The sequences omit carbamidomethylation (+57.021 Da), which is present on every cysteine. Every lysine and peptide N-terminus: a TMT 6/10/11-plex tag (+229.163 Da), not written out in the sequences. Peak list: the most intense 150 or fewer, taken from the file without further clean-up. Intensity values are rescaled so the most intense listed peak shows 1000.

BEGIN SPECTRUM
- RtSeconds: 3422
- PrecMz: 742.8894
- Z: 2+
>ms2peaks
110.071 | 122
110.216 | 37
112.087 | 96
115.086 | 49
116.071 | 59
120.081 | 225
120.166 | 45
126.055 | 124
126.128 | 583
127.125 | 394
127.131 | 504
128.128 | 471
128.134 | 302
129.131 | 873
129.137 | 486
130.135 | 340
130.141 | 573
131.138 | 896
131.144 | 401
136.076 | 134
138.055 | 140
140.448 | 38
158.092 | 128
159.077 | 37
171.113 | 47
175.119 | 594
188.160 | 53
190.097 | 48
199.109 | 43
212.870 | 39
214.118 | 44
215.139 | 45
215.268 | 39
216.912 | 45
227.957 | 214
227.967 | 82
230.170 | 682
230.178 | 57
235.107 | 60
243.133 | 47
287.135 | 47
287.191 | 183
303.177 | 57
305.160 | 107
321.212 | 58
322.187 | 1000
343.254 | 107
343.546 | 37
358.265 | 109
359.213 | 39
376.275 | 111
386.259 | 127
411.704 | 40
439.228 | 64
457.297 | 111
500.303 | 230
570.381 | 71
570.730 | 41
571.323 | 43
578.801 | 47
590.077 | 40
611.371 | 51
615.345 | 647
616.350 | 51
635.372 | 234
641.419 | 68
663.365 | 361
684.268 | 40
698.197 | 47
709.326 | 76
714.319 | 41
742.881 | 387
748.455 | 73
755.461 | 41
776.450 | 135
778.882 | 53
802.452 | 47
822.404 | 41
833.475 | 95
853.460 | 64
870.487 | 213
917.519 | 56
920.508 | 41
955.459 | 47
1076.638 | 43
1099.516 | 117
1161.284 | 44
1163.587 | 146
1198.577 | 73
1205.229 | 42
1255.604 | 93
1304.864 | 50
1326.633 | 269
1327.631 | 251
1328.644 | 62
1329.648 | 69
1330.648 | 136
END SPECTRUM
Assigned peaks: y1 (175.12) | y2 (322.19) | y6 (709.33) | y7 (822.40) | y7^2 (411.70) | y9 (1099.52) | y10 (1198.58) | b1 (287.19) | b2 (386.26) | b3 (500.30) | b4 (663.37) | b5 (776.45) | b6 (833.48) | b7 (920.51) | b9 (1163.59) | y1-NH3 (158.09) | y2-NH3 (305.16) | a2 (358.27) | a4 (635.37) | a5 (748.46) | internal IG (171.11) | internal VN (214.12) | R-NH3 immonium (112.09) | F immonium (120.08) | Y immonium (136.08) | cleaved tag (230.17) | reporter (126.13) | reporter (127.13) | reporter (127.13) | reporter (128.13) | reporter (128.13) | reporter (129.13) | reporter (129.14) | reporter (130.14) | reporter (130.14) | reporter (131.14) | reporter (131.14)
Interpretation: GVNYIGSQDFR, probability 99%
Mods: only the fixed ones
Elemental formula: C63[13C]4H102N17[15N]O20
Precursor mass error: +1.4 ppm
Matched intensity: 68%
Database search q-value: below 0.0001
Source protein: LD23158p (Dmel\CG2247, Q9VYW5)
Residues whose order the peaks leave open: Q8-D9

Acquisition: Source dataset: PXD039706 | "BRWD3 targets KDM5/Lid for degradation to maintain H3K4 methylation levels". The sample was sourced from Drosophila melanogaster. Conditions of this sample: material: embryos; time: 18-24 h after egg laying; extract: anti-HA immunoprecipitation; mixed conditions: BRWD3-HA IP and Oregon-R control IP, 3 replicates each. The proteins were cleaved with trypsin. Data were collected with HCD fragmentation on Orbitrap Fusion.